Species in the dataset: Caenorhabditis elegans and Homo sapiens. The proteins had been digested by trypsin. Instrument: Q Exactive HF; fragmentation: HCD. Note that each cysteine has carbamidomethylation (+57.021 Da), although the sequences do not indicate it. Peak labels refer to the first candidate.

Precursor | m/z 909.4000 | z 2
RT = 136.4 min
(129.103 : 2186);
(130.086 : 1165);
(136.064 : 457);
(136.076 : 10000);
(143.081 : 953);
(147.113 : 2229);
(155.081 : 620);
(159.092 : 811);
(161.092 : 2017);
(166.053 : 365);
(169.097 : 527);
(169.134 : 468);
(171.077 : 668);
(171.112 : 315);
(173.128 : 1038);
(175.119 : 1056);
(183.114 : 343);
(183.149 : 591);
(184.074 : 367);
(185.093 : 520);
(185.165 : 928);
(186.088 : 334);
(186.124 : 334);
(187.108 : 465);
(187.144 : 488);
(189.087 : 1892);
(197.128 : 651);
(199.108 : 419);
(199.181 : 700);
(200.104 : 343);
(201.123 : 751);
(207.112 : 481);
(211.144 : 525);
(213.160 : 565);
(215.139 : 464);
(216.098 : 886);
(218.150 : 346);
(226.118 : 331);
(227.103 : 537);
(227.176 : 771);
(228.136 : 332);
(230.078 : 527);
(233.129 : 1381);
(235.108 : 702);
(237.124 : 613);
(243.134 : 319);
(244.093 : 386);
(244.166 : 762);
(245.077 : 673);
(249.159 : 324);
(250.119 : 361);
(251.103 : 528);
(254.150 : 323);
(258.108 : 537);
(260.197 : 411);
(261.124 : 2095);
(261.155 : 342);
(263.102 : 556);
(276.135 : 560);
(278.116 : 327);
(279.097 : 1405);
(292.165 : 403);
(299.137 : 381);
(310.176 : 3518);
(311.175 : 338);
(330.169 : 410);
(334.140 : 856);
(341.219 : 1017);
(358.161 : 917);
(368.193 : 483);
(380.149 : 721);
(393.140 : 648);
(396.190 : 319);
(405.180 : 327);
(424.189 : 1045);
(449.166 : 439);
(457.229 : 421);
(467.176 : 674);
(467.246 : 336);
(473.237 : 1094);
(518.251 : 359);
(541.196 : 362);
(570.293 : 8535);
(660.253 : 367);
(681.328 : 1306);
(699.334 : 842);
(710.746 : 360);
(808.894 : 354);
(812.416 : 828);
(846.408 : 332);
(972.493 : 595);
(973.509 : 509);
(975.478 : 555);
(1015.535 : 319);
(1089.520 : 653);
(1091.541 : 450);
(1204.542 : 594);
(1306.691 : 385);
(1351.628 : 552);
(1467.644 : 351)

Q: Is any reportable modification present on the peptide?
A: No, there is none to report.

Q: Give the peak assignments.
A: 147.113 is y(1) +K; 310.176 is y(2) +Y; 473.237 is y(3) +Y; 570.293 is y(4) +P; 699.334 is y(5) +E; 812.416 is y(6) +L; 975.478 is y(7) +Y; 1089.520 is y(8) +N; 1204.542 is y(9) +D; 1351.628 is y(10) +F; 189.087 is b(2) +ST; 467.176 is b(4) +YD; 129.103 is y(1)-H2O; 130.086 is y(1)-NH3; 292.165 is y(2)-H2O; 681.328 is y(5)-H2O; 171.077 is b(2)-H2O; 334.140 is b(3)-H2O; 449.166 is b(4)-H2O; 161.092 is a(2); 199.108 is int(EP-CO); 215.139 is int(LE-CO); 227.103 is int(EP); 230.078 is int(DN); 233.129 is int(PY-CO); 235.108 is int(DF-CO); 243.134 is int(LE); 251.103 is int(YD-CO); 261.124 is int(PY); 263.102 is int(DF); 279.097 is int(YD); 393.140 is int(DNY); 424.189 is int(PYY); 541.196 is int(YDFD); 136.076 is Imm-Y

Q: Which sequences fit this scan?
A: STYDFDNYLEPYYK
Match probability: 99%

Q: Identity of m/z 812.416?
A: The ion y(6) accounts for m/z 812.416: the last 6 residues (LEPYYK), charge 1+.

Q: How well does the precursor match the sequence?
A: Calculated m/z 909.3989 implies an error of +1.2 ppm.

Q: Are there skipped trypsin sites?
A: Missed sites: 0.